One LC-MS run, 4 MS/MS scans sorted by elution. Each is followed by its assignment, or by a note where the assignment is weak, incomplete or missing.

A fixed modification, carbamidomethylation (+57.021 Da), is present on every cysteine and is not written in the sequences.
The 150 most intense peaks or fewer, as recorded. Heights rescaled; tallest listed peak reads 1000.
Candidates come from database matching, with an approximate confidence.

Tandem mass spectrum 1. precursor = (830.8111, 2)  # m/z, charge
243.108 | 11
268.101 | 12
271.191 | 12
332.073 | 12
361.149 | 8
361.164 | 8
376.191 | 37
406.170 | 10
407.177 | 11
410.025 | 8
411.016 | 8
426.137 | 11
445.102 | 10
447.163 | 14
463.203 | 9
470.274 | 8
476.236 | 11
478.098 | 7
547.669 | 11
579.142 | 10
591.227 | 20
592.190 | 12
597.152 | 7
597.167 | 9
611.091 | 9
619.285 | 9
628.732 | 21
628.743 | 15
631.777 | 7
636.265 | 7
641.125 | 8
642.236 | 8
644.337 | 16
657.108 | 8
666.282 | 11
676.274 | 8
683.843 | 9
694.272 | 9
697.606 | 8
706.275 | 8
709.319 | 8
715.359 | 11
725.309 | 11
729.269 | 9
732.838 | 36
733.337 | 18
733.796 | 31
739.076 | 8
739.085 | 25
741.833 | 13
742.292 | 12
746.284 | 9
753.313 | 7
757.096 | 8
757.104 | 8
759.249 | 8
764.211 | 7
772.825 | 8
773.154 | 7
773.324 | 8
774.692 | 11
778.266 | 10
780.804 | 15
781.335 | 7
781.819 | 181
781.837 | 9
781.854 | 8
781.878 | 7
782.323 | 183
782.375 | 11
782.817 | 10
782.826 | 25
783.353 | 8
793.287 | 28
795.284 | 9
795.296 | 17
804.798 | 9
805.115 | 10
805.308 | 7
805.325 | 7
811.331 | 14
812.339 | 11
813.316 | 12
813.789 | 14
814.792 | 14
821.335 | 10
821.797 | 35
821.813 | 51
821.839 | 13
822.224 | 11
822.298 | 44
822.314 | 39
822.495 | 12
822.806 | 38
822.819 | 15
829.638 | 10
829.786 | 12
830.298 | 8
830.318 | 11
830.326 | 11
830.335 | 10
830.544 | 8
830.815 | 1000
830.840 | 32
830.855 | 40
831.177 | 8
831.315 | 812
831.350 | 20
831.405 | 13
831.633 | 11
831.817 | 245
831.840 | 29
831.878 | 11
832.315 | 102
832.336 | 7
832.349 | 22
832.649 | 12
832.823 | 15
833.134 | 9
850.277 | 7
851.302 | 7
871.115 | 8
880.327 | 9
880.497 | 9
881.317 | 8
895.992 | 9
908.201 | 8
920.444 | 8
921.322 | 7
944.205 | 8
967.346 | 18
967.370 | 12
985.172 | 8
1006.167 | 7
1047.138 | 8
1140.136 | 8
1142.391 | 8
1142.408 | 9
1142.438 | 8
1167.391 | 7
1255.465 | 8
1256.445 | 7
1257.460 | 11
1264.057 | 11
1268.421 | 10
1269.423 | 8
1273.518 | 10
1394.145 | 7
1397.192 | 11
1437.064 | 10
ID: QGGYGGSSSSSSY(+79.97)GSGR - 30%
Peak assignments:
376.191  y4
793.287  y7
880.327  y8
967.346  y9
1255.465  y13
243.108  b3
406.170  b4
694.272  b8
729.269  y15-H2O^2
676.274  b8-H2O
851.302  b10-NH3
1268.421  b13-NH3
666.282  a8
781.819  precursor-H3PO4^2
821.813  precursor-H2O^2
822.298  precursor-NH3^2
830.815  precursor^2
822.806  precursor-NH3^2 iso1
1269.423  b13-NH3 iso1

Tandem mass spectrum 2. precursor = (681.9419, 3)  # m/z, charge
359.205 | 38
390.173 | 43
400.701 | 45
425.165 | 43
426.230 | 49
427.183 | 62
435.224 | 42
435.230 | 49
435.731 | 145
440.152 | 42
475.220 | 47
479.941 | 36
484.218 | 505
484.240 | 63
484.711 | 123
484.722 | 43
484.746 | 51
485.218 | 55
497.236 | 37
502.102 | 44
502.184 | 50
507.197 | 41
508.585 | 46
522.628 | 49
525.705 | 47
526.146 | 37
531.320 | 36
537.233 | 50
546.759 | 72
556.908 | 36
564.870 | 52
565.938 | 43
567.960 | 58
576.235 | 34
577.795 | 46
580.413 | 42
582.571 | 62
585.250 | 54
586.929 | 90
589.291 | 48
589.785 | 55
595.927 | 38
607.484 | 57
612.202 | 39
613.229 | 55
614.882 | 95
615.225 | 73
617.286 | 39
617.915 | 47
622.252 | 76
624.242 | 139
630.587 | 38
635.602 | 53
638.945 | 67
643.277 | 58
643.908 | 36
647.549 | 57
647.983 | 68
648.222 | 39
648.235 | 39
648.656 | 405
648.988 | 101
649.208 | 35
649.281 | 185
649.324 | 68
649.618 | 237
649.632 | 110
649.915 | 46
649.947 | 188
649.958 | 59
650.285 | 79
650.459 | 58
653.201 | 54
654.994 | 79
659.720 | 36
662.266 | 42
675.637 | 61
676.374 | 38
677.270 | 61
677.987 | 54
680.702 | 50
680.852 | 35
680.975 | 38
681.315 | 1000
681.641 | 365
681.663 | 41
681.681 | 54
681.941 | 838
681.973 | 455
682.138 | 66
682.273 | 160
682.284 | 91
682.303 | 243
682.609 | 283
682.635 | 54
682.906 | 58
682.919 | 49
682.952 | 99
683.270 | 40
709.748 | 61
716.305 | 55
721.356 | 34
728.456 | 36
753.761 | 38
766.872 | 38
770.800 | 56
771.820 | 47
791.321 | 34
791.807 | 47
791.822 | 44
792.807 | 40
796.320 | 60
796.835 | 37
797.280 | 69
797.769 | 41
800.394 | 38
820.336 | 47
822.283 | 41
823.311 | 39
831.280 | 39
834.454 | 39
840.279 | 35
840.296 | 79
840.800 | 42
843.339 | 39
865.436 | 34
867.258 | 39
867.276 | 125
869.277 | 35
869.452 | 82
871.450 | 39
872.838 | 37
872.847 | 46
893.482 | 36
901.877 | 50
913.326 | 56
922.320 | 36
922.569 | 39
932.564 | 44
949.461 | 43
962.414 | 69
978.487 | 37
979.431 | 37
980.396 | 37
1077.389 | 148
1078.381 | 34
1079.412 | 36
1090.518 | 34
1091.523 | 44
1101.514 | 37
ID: none found

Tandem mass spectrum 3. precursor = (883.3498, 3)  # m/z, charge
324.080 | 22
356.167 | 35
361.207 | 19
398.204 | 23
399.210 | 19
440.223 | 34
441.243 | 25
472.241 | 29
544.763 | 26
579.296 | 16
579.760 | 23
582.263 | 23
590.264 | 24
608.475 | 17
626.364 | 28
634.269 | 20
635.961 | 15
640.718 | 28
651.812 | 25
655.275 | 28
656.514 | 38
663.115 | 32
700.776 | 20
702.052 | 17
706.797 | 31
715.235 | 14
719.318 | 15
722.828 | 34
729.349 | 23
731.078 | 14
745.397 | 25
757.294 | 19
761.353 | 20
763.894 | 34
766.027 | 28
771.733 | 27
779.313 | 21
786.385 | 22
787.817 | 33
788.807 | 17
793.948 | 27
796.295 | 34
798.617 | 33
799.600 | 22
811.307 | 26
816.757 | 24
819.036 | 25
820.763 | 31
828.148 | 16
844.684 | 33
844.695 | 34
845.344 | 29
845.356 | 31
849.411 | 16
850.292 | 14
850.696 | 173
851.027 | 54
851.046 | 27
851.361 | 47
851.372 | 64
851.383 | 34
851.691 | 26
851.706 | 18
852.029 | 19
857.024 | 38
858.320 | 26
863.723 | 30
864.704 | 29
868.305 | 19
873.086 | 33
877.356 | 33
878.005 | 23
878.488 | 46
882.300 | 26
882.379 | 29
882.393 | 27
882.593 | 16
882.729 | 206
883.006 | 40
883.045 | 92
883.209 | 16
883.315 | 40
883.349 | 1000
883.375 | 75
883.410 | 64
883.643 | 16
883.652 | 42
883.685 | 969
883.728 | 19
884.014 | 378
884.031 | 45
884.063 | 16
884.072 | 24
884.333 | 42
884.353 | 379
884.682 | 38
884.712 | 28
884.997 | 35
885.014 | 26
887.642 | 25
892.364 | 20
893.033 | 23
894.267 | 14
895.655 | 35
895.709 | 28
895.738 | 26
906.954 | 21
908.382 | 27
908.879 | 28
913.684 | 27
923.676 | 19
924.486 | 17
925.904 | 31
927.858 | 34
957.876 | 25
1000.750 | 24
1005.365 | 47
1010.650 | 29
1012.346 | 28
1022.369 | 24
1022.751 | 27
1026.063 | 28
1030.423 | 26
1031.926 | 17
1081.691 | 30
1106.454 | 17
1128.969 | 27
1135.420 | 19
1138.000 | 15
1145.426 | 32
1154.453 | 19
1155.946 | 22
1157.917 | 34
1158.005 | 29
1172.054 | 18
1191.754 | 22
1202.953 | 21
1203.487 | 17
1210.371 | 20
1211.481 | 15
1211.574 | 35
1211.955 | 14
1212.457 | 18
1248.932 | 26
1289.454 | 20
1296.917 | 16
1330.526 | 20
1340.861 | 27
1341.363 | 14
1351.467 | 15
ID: no peptide assigned

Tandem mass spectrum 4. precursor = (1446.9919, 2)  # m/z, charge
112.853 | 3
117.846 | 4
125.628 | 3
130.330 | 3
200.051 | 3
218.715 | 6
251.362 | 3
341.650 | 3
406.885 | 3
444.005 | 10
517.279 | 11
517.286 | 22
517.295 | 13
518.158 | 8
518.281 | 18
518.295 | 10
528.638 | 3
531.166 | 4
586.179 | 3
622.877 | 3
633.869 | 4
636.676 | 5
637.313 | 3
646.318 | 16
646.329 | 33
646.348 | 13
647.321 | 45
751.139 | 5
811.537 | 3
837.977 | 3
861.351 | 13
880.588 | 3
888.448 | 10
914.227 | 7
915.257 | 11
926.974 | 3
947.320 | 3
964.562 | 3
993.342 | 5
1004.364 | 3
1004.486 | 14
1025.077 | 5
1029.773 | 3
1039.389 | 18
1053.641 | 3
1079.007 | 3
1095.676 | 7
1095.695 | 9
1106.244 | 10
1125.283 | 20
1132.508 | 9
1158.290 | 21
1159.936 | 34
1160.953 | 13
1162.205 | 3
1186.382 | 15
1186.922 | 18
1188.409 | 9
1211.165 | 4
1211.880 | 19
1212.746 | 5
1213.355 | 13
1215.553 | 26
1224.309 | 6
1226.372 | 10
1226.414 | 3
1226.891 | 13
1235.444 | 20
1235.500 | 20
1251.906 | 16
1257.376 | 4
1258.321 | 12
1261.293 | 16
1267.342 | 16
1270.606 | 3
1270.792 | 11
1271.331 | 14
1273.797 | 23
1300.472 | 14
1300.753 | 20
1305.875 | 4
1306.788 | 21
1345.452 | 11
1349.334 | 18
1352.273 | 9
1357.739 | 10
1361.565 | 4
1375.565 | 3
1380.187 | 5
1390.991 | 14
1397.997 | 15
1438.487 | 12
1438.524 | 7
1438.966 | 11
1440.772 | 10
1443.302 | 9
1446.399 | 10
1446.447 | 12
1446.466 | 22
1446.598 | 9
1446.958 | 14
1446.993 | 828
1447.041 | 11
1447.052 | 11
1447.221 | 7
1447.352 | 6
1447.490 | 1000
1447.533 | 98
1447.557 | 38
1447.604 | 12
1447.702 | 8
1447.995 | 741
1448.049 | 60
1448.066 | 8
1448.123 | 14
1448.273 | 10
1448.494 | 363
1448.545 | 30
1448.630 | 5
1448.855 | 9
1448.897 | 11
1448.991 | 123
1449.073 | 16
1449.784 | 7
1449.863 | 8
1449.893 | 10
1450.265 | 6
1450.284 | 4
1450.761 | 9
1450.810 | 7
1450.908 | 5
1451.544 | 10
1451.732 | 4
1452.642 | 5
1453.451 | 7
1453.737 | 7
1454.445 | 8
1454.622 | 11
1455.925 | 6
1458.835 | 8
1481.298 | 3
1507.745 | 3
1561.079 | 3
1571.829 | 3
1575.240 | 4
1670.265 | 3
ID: S(+79.97)EEDEEDDEDEDEDEDEIEPAAMK - 70%
Peak assignments:
517.279  y5
646.318  y6
888.448  y8
1132.508  y10
914.227  b7
1158.290  b9
1039.389  y18-NH3^2
1397.997  precursor-H3PO4^2
1438.487  precursor-NH3^2
1446.993  precursor^2

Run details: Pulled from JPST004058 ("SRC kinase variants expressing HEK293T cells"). Sample source (organism): Homo sapiens. The sample: strain: HEK293T; material: cell lysate; extract: TiO2 phosphopeptide enrichment. Proteins were cut into peptides with trypsin.